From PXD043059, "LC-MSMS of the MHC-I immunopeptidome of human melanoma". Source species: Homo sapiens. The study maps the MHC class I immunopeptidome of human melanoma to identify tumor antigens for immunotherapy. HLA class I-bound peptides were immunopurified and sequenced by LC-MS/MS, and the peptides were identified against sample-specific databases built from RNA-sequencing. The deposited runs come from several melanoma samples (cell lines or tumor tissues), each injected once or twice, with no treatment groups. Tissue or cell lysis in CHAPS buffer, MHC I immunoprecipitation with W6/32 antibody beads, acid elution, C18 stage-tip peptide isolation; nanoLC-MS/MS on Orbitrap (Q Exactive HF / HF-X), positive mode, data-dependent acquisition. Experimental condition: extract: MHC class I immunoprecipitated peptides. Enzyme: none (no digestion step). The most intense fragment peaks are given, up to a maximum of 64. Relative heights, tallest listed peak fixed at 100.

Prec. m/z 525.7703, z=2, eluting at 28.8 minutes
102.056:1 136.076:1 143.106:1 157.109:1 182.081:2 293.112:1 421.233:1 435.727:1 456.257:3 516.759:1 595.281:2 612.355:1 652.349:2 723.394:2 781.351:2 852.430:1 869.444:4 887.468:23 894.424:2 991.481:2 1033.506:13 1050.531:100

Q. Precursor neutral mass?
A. (m/z − 1.00728) × 2 = 1049.526 Da.

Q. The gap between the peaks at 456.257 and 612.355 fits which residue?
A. The gap comes to 156.098. The residue that fits is arginine (R), residue mass 156.101.

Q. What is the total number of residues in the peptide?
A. 9 residues long.

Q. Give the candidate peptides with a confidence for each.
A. RIADRGAEY
Confidence: 99%

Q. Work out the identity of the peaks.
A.
mz,ion
182.081,y1
595.281,y5
781.351,y7
894.424,y8
456.257,b4
612.355,b5
869.444,b8
293.112,y2-H2O
652.349,b6-NH3
723.394,b7-NH3
852.430,b8-NH3
516.759,parent-H2O^2
1050.531,parent
102.056,imm(E)
136.076,imm(Y)

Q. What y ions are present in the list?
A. y1, y5, y7 and y8.

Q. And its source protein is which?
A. Splicing factor 3B subunit 1 (SF3B1, O75533), residues 1041 to 1049.

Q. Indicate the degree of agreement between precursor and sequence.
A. Calc. m/z 525.7700, error +0.6 ppm.